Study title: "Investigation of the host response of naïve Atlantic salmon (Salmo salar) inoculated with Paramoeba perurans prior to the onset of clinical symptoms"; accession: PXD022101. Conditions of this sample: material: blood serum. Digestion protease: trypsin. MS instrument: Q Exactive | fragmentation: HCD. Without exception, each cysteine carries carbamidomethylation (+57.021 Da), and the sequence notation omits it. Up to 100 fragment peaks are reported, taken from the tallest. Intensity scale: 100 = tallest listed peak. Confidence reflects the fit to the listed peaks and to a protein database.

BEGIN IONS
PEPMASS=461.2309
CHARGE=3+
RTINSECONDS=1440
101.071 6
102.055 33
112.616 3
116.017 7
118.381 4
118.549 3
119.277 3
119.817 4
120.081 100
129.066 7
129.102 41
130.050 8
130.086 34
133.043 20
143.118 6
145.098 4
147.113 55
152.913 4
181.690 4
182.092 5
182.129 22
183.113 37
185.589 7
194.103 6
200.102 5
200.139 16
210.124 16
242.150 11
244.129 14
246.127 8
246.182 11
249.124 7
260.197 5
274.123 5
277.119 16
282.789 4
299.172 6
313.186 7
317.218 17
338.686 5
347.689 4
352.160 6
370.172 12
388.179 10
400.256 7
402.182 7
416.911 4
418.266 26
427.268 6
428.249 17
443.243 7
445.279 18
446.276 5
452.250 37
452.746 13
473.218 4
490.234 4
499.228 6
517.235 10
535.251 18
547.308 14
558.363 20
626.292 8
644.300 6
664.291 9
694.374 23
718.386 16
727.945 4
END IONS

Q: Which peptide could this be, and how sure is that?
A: KDGSFECIQAVK
Match confidence: very high

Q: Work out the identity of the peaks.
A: 120.081: F immonium, 147.113: y1, 129.102: y1-18, 130.086: y1-17, 102.055: E immonium, 133.043: C(cam) immonium, 558.363: y5, 535.251: b5, 445.279: y4, 317.218: y3, 428.249: y4-17, 718.386: y6, 277.119: int(FE), 244.129: b2, 370.172: b4-18, 246.182: y2, 242.150: int(IQ), 388.179: b4, 517.235: b5-18, 664.291: b6, 246.127: int(CI-28), 249.124: int(FE-28), 313.186: int(IQA), 402.182: int(CIQ), 185.589: b4-18^2, 299.172: int(QAV), 101.071: Q immonium, 427.268: y4-18, 274.123: int(CI), 200.102: int(QA), 473.218: int(CIQA)

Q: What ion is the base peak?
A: The ion F immonium gives the peak at m/z 120.081; it corresponds to the immonium ion of phenylalanine.

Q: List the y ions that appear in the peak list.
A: y1, y2, y3, y4, y5 and y6.